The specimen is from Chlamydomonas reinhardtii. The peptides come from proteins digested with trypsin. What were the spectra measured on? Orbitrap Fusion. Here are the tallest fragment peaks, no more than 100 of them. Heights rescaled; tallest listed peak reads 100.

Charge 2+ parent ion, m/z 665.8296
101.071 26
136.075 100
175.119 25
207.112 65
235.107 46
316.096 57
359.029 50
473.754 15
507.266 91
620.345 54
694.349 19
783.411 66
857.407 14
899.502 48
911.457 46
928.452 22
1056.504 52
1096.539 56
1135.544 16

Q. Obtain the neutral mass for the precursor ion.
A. 1329.645 Da, calculated as (m/z − 1.00728) × 2.

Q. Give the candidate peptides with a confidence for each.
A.
1. YAGQQYLGFQR (0.99)

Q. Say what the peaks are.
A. y1 (175.119); y4 (507.266); y5 (620.345); y6 (783.411); y7 (911.457); y9 (1096.539); b2 (235.107); a2 (207.112); imm Q (101.071); imm Y (136.075)

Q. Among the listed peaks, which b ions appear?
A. b2.

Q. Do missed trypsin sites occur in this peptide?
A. Missed sites: 0.

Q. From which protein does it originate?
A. Uncharacterized protein (CHLRE_09g408851v5, A0A2K3DFG8), residues 370 to 380.

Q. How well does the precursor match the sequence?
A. From the calculated m/z, 665.8306, an error of -1.5 ppm follows.